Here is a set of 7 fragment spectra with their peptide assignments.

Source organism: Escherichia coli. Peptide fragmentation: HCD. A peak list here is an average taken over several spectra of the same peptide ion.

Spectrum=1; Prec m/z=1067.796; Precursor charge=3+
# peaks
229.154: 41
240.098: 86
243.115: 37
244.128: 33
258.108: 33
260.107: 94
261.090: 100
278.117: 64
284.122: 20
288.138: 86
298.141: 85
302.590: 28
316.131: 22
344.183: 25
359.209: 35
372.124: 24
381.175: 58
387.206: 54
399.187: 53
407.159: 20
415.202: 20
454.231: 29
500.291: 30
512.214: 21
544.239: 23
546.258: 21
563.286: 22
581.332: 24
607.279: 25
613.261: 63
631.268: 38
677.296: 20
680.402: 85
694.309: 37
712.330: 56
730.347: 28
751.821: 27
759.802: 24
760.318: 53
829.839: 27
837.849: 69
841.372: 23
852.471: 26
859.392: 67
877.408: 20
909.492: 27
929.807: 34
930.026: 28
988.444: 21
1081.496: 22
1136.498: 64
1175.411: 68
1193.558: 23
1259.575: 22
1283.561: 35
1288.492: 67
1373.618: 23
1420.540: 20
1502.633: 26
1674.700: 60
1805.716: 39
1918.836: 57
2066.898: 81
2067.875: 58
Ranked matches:
  GVMVLDDEDRENEGDMIFPAETMTVEQM	very strong
Formula: C132H209N33O51S4; Taxon: Escherichia coli
Peak labels:
260.107  y(2)-H2O
261.090  y(2)-NH3
278.117  y(2)
288.138  b(3)
298.141  internal PAE
359.209  a(4)
387.206  b(4)
399.187  internal PAET
407.159  y(3)
500.291  b(5)
607.279  y(5)
631.268  internal PAETMT
712.330  b(7)-H2O
730.347  b(7)
751.821  b(13)^2+
837.849  b(15)^2+
841.372  b(8)-H2O
859.392  b(8)
1136.498  y(10)
1259.575  b(11)
1283.561  y(11)
1373.618  b(12)
1502.633  b(13)
1674.700  b(15)
1805.716  b(16)
1918.836  b(17)

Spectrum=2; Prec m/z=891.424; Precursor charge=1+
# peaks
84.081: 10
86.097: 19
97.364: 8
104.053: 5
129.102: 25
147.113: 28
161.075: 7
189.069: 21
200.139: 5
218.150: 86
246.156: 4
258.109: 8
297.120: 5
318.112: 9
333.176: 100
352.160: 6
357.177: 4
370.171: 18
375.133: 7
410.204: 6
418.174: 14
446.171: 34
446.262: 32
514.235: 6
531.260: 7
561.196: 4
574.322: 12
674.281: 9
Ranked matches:
  GMEGAIN(+0.98)AK	very strong
Formula: C36H62N10O14S; Taxon: Escherichia coli
Peak labels:
84.081  immonium K-NH3
86.097  immonium L/I
104.053  immonium M
129.102  y(1)-H2O
147.113  y(1)
161.075  a(2)
189.069  b(2)
200.139  y(2)-H2O
218.150  y(2)
258.109  internal EGA
318.112  b(3)
333.176  y(3)
357.177  internal GAIN(+0.98)
375.133  b(4)
418.174  a(5)
446.171  b(5)
446.262  y(4)
574.322  y(6)
674.281  b(7)

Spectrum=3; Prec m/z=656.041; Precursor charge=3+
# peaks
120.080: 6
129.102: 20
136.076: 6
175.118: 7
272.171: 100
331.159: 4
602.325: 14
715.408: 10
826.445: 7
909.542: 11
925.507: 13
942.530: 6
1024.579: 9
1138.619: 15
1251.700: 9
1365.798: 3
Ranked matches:
  GVDGLRLDVVNLISKDPR	strong
Formula: C85H148N26O27; Taxon: Escherichia coli
Peak labels:
129.102  a(2)
175.118  y(1)
272.171  y(2)
331.159  internal SKD
602.325  y(5)
715.408  y(6)
826.445  b(8)
925.507  b(9)
942.530  y(8)
1024.579  b(10)
1138.619  b(11)
1251.700  b(12)

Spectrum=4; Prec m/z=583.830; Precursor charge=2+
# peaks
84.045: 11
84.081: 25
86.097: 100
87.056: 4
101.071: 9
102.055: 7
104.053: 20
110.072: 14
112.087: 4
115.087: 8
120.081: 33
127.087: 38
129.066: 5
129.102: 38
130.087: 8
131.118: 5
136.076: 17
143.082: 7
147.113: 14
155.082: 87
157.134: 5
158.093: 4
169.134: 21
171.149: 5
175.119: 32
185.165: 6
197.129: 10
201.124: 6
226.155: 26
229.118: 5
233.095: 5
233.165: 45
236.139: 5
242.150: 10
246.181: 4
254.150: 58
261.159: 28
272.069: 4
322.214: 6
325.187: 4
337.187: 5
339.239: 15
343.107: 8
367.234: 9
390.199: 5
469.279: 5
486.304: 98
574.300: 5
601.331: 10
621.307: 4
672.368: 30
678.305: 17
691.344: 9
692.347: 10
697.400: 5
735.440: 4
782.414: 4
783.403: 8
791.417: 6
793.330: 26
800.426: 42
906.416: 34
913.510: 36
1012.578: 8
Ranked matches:
  GPVLQADPTLR	very strong
Formula: C51H87N15O16; Taxon: Escherichia coli
Peak labels:
84.045  immonium Q-NH3
86.097  immonium L/I
101.071  immonium Q
112.087  immonium R-NH3
127.087  a(2)
155.082  b(2)
158.093  y(1)-NH3
169.134  internal PV-CO
175.119  y(1)
197.129  internal PV
226.155  a(3)
236.139  b(3)-H2O
242.150  internal LQ
254.150  b(3)
339.239  a(4)
367.234  b(4)
469.279  y(4)-NH3
486.304  y(4)
601.331  y(5)
672.368  y(6)
782.414  y(7)-H2O
783.403  y(7)-NH3
800.426  y(7)
913.510  y(8)
1012.578  y(9)

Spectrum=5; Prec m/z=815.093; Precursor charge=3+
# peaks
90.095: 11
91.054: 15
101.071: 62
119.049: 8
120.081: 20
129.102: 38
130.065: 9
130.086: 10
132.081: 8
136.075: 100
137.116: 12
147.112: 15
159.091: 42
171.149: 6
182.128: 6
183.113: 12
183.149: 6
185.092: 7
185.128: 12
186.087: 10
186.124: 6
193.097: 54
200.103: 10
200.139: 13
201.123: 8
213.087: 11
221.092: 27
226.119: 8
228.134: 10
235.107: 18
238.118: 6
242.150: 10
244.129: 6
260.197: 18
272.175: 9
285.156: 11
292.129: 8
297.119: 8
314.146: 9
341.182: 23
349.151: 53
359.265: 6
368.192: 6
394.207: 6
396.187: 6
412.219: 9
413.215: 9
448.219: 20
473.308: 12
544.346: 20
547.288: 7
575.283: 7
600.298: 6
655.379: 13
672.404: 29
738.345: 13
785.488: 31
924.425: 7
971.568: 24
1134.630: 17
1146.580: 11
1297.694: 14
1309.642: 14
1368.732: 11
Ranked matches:
  GYQVVTSPDKAYYWIQANVLK	very strong
Formula: C115H171N27O32; Taxon: Escherichia coli
Peak labels:
101.071  immonium Q
129.102  y(1)-H2O
130.086  y(1)-NH3
136.075  immonium Y
147.112  y(1)
159.091  immonium W
183.113  internal VT-H2O
185.092  internal SP
186.087  internal AN
193.097  a(2)
200.103  internal QA
200.139  internal KA
201.123  internal VT
213.087  internal PD
221.092  b(2)
228.134  internal QV
235.107  internal AY
242.150  internal IQ
244.129  internal DK
260.197  y(2)
285.156  internal ANV
292.129  internal YQ
314.146  internal QAN
341.182  internal PDK
349.151  b(3)
359.265  y(3)
412.219  internal PDKA
413.215  internal QANV
448.219  b(4)
473.308  y(4)
544.346  y(5)
547.288  b(5)
575.283  internal PDKAY
655.379  y(6)-NH3
672.404  y(6)
738.345  internal PDKAYY
785.488  y(7)
971.568  y(8)
1134.630  y(9)
1146.580  b(11)
1297.694  y(10)
1309.642  b(12)
1368.732  y(11)

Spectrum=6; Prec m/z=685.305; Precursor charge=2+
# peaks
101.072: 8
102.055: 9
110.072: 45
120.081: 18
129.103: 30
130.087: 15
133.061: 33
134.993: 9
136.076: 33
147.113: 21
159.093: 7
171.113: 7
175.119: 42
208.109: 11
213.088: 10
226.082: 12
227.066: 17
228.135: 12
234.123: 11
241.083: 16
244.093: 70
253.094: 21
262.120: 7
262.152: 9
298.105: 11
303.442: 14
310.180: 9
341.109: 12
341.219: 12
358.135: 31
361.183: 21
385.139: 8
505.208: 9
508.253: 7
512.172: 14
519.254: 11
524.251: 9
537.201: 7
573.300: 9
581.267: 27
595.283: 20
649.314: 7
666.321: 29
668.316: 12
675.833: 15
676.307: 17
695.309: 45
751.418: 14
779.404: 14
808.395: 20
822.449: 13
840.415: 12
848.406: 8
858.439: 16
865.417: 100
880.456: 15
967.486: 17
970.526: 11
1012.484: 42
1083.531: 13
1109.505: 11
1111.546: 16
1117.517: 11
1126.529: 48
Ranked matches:
  HDSGDPLEWGEK	strong
Formula: C59H84N16O22
Peak labels:
102.055  immonium E
110.072  immonium H
129.103  y(1)-H2O
130.087  y(1)-NH3
147.113  y(1)
159.093  immonium W
253.094  b(2)
512.172  b(5)
519.254  y(4)
676.307  p-H2O^2+
840.415  y(7)-H2O
858.439  y(7)
1012.484  y(9)-H2O
1117.517  y(10)

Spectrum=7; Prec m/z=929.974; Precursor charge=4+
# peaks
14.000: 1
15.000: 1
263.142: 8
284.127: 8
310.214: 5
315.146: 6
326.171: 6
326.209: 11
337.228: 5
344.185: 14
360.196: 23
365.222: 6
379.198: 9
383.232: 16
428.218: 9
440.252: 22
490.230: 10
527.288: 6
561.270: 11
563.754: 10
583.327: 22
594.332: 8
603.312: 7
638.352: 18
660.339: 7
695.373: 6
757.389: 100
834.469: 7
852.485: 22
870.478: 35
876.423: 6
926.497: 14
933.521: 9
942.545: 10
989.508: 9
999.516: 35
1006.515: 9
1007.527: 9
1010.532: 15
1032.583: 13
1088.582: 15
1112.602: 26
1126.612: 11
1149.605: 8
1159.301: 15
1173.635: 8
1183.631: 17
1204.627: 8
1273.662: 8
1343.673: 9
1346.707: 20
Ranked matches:
  GVAFDLDGTLVDSAPGLAAAVDMALYALELPVAGEER	strong
Formula: C165H262N40O55S; Taxon: Escherichia coli
Peak labels:
310.214  internal LPV
379.198  y(7)^2+
490.230  b(5)
561.270  y(5)
583.327  y(11)-H2O^2+
603.312  b(6)
660.339  y(6)
757.389  y(7)
852.485  y(8)-H2O
870.478  y(8)
876.423  b(9)
989.508  b(10)
999.516  y(9)
1088.582  b(11)
1112.602  y(10)
1183.631  y(11)
1343.673  b(14)-H2O
1346.707  y(12)